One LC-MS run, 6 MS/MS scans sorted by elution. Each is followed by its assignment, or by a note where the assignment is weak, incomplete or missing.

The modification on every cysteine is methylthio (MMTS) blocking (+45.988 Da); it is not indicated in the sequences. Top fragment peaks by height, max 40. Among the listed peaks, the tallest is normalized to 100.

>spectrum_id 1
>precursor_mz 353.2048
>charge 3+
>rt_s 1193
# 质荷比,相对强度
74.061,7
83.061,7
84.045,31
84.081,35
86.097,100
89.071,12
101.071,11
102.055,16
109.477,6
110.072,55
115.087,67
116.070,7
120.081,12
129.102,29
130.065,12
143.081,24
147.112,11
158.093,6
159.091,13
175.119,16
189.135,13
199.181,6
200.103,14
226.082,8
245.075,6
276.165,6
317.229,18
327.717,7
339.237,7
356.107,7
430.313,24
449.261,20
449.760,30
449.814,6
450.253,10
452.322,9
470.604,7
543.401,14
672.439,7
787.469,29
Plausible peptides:
1. AAQDELLK[Methyl]R	0.85
Fragment ions:
- y1+, 175.119
- y2+, 317.229
- y3+, 430.313
- y4+, 543.401
- y5+, 672.439
- y6+, 787.469
- b2+, 143.081
- y1-NH3+, 158.093
- y5-H2O++, 327.717
- y7-H2O++, 449.261
- a2+, 115.087
- internal-AQ, 200.103
- internal-DE, 245.075
- imm(E-H2O), 84.045
- imm(L/I), 86.097
- imm(Q), 101.071
- imm(E), 102.055

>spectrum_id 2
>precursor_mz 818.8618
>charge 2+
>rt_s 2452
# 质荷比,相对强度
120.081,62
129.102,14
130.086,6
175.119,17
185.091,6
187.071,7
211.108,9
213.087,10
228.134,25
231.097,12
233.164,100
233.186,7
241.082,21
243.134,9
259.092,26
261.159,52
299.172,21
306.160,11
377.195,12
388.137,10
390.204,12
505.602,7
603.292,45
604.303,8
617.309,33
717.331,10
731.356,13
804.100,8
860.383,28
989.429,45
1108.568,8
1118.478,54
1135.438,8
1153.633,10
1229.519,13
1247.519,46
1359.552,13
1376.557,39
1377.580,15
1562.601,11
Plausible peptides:
1. FLEEEEE[Methyl]NPEAMR	0.55
2. FLEEEEENPE[Methyl]AMR	0.30
Fragment ions for the leading candidate:
- y1+, 175.119
- y2+, 306.160
- y3+, 377.195
- y5+, 603.292
- y6+, 717.331
- y7+, 860.383
- y8+, 989.429
- y9+, 1118.478
- y10+, 1247.519
- y11+, 1376.557
- b2+, 261.159
- b3+, 390.204
- y10-H2O+, 1229.519
- y11-NH3+, 1359.552
- a2+, 233.164
- internal-EE-CO, 231.097
- internal-EE-H2O, 241.082
- internal-LE, 243.134
- internal-EE, 259.092
- internal-EEE, 388.137
- imm(F), 120.081

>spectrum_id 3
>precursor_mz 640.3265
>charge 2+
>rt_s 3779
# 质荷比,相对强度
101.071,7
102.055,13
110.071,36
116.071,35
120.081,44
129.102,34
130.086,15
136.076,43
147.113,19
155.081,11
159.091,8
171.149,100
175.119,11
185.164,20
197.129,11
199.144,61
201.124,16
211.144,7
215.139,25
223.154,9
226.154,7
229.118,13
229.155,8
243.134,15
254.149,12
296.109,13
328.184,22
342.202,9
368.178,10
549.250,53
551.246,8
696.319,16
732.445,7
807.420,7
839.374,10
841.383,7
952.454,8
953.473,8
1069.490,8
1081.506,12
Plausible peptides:
1. VVEIE[Methyl]FPGVCK	0.90
Fragment ions:
- y1+, 147.113
- y2+, 296.109
- y5+, 549.250
- y6+, 696.319
- y7+, 839.374
- y8+, 952.454
- y9+, 1081.506
- b2+, 199.144
- b3+, 328.184
- y1-H2O+, 129.102
- y1-NH3+, 130.086
- a2+, 171.149
- internal-PG, 155.081
- internal-VE-CO, 201.124
- internal-EI-CO, 215.139
- internal-VE, 229.118
- internal-EI, 243.134
- internal-PGV, 254.149
- internal-VEI, 342.202
- imm(E), 102.055
- imm(F), 120.081

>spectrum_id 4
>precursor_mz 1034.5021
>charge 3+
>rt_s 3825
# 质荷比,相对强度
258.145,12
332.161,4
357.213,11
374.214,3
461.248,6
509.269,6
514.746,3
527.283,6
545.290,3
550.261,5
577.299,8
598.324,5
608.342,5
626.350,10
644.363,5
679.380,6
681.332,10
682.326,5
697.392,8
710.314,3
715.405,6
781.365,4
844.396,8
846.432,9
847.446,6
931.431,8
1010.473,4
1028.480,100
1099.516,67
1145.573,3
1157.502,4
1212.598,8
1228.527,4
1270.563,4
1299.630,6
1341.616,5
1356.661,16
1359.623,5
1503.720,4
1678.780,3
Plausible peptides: unknown

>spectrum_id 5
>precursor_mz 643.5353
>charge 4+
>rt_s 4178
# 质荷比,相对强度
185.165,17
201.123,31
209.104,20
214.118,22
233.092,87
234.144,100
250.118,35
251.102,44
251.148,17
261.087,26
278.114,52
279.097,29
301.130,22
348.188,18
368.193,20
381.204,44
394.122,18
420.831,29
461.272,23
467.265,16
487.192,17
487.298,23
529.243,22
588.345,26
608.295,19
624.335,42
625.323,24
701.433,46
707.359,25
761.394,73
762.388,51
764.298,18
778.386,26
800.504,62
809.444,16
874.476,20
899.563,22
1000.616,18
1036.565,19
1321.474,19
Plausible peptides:
1. YNYDYAHN[Deamidated]YYDDVIHYLNSK	0.50
2. YNYDYAHNYYDDVIHYLNSK via the M+1 peak	0.25
Fragment ions for the leading candidate:
- y2+, 234.144
- y3+, 348.188
- y4+, 461.272
- y5+, 624.335
- y6+, 761.394
- y6++, 381.204
- y7+, 874.476
- b2+, 278.114
- b2-NH3+, 261.087
- a2+, 250.118
- internal-YDD, 394.122
- internal-DYAH, 487.192

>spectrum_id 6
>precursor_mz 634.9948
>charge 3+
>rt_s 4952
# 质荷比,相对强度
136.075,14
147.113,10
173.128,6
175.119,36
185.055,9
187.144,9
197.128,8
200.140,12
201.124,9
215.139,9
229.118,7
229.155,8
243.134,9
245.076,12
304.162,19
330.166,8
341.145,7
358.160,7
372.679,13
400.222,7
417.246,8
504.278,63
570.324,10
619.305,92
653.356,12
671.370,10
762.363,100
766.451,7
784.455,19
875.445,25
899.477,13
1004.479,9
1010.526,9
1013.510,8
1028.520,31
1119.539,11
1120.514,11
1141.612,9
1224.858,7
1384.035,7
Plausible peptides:
1. AKLEQTLDELE[Methyl]DSLER	0.90
Fragment ions:
- y1+, 175.119
- y2+, 304.162
- y3+, 417.246
- y4+, 504.278
- y5+, 619.305
- y6+, 762.363
- y7+, 875.445
- y8+, 1004.479
- b2+, 200.140
- b5+, 570.324
- b6+, 671.370
- b7+, 784.455
- b8+, 899.477
- b9+, 1028.520
- b10+, 1141.612
- y3-NH3+, 400.222
- y6-H2O++, 372.679
- b6-H2O+, 653.356
- b7-H2O+, 766.451
- b9-H2O+, 1010.526
- internal-SL-CO, 173.128
- internal-TL-CO, 187.144
- internal-TL-H2O, 197.128
- internal-SL, 201.124
- internal-TL, 215.139
- internal-LD, 229.118
- internal-LE, 243.134
- internal-DE, 245.076
- internal-TLD, 330.166
- internal-LDE, 358.160

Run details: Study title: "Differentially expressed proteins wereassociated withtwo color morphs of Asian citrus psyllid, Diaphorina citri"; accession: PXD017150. The biological material was derived from Diaphorina citri. Whole psyllids cryoground, TCA/acetone precipitation, urea/TEAB resuspension, DTT reduction, MMTS alkylation, trypsin digestion, MCX SPE cleanup; LC-MS/MS on a Q Exactive. Digested with trypsin. Which instrument? Q Exactive.